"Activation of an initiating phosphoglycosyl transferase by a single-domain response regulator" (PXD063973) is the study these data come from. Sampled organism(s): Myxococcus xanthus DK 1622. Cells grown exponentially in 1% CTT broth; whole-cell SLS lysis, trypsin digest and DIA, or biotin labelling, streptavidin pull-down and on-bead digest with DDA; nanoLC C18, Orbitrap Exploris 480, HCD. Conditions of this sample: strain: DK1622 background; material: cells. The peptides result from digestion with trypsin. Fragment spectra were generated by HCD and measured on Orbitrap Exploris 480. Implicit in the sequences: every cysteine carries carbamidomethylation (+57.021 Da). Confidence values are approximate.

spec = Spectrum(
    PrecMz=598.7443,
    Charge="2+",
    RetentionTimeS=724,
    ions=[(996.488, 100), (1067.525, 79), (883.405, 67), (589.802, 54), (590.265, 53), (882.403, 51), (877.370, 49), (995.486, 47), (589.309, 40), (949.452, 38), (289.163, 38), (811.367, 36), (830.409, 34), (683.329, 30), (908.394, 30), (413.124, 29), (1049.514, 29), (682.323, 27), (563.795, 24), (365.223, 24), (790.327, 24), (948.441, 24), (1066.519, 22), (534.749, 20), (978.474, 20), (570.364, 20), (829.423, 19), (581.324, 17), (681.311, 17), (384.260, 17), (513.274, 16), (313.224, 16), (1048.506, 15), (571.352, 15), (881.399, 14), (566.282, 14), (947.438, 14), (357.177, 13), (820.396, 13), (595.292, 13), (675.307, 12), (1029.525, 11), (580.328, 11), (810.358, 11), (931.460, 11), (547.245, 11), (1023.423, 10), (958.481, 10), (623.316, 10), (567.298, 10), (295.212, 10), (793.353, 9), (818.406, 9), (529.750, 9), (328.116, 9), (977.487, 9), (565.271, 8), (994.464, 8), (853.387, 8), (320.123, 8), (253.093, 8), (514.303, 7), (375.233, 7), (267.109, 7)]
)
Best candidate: DGFSDQDADAR
Conf.: fairly high, 90%
Modified residues: none | Precursor error: -0.1 ppm | Share of listed intensity explained: 7% | Bonds covered: 4 of 10 | Protein's organism: Myxococcus xanthus | Order not shown by the fragments: D1-F3, D7-R11
Assignments:
877.370	y8
790.327	y7
675.307	y6
547.245	y5
320.123	b3
Probably co-isolated: KALAESGGDFAK (2+, m/z 597.31): b3 313.224, b4 384.260, y8 810.358, y9 881.399